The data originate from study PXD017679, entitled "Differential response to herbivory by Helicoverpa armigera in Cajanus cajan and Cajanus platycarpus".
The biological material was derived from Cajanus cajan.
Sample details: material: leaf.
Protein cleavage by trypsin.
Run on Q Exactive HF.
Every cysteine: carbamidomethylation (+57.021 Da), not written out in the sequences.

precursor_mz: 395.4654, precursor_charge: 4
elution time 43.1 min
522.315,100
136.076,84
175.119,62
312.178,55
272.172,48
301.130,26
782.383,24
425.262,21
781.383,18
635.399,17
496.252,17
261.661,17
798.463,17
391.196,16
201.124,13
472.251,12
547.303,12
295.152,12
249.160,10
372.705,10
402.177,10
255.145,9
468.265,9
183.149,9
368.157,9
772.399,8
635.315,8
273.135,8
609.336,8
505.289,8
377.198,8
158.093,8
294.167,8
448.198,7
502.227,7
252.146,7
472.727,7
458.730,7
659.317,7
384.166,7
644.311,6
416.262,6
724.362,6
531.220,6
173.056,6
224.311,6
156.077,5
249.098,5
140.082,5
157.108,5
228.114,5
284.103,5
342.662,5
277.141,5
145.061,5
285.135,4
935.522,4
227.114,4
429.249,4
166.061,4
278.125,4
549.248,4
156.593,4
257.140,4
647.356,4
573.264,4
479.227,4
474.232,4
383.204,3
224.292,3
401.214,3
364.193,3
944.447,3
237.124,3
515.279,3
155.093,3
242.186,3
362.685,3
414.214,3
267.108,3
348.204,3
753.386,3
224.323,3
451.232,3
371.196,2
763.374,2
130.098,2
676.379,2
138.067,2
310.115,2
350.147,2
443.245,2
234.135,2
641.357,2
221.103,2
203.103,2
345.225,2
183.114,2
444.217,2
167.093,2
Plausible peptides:
  GDLKTEHYLPIHR 99%
Modifications: none
Molecular formula: C71H111N21O20
Calculated mass: 1577.8314 Da
Precursor mass error: +0.7 ppm
Explained intensity: 61%
Bonds covered: 10 of 12
Protein match: ATP synthase subunit beta (KK1_007796, A0A151U754)
Protein positions: 182-194
Species: Cajanus cajan
Peak annotations:
- y1, 175.119
- y2, 312.178
- y2²⁺, 156.593
- y3, 425.262
- y4, 522.315
- y4²⁺, 261.661
- y5, 635.399
- y6, 798.463
- y7, 935.522
- y7²⁺, 468.265
- y10²⁺, 647.356
- b2, 173.056
- b5, 515.279
- b7, 781.383
- b7²⁺, 391.196
- b8, 944.447
- b8²⁺, 472.727
- y1-H2O, 157.108
- y1-NH3, 158.093
- y2-H2O, 294.167
- y2-NH3, 295.152
- y4-NH3, 505.289
- b7-H2O, 763.374
- a2, 145.061
- a7, 753.386
- int LK, 242.186
- int EH-H2O, 249.098
- int EH, 267.108
- int HY-CO, 273.135
- int HY, 301.130
- int PIH, 348.204
- int TEH-H2O, 350.147
- int TEH, 368.157
- int HYL, 414.214
- int KTEH, 496.252
- int TEHY, 531.220
- immonium Y, 136.076
Another precursor seems to contribute: TYHFYAEPR [z=3] - y2 272.172, y3 401.214, b3 402.177, y4 472.251, b4 549.248, y5 635.315, y6 782.383